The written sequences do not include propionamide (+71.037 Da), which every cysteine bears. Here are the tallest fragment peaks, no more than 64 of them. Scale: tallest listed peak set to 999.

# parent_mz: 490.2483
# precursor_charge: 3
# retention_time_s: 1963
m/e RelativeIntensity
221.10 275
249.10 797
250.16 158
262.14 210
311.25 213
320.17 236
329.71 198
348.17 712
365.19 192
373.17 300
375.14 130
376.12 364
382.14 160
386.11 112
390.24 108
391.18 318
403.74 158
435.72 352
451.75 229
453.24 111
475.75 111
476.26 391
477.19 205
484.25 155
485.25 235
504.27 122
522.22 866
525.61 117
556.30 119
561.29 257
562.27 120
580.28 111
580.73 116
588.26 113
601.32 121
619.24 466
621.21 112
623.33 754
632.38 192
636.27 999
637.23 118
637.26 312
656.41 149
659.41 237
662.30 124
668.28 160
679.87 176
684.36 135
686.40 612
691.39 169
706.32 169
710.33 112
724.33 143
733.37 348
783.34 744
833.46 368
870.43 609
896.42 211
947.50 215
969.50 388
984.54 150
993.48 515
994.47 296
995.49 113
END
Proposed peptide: (pyro)-EHVKPLFNMEDK, probability 70%
Ion assignments:
636.27  y5
522.22  y4
249.10  b2
783.34  y6
348.17  b3
686.40  b6
993.48  y8
619.24  y5-NH3
476.26  b4
833.46  b7
376.12  internal-MED
391.18  y3
373.17  y3-H2O
221.10  a2
561.29  y9 2+
320.17  a3
947.50  b8
896.42  y7
262.14  y2
484.25  p-H2O 3+
556.30  b5-NH3
453.24  y11 3+

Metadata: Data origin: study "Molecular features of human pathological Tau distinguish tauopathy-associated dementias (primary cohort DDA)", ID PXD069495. The sample under study is from Homo sapiens. Sample details: material: cerebral cortex; clinical group: Alzheimer disease; extract: sarkosyl-insoluble fraction. Digestion of the proteins employed trypsin. Instrument = timsTOF Pro.